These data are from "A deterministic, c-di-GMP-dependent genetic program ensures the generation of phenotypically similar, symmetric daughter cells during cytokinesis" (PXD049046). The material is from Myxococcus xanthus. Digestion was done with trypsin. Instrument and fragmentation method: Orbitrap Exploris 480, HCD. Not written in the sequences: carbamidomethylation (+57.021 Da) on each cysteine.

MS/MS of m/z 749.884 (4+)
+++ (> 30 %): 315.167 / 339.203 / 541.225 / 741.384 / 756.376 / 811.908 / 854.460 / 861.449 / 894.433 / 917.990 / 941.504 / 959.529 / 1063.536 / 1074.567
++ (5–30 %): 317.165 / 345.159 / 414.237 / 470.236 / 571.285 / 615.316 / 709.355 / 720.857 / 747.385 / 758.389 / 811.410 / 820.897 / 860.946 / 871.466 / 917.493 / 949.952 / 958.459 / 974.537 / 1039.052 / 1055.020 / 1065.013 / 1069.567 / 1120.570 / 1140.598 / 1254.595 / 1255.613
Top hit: SNLVGMGVLPLQFEAGQDAQSLGLTGHEK
Estimated probability: 0.99
Theoretical neutral mass: 2995.5073 Da
Share of listed intensity explained: 63%
Backbone bonds with an ion: 17 of 28
Neutral mass: 2995.507 Da
Fragment matches:
b3 315.17
internal PLQ 339.20
internal VGMG 345.16
b4 414.24
y4 470.24
y5 571.29
internal PLQFE 615.32
y20+++ 709.36
y14++ 720.86
y7 741.38
y15++ 756.38
b8 758.39
y16++ 820.90
y8 854.46
b9 871.47
y17++ 894.43
y9 941.50
y18-NH3++ 949.95
y18++ 958.46
y20-NH3++ 1055.02
y20++ 1063.54
y10 1069.57
y11 1140.60
y12 1255.61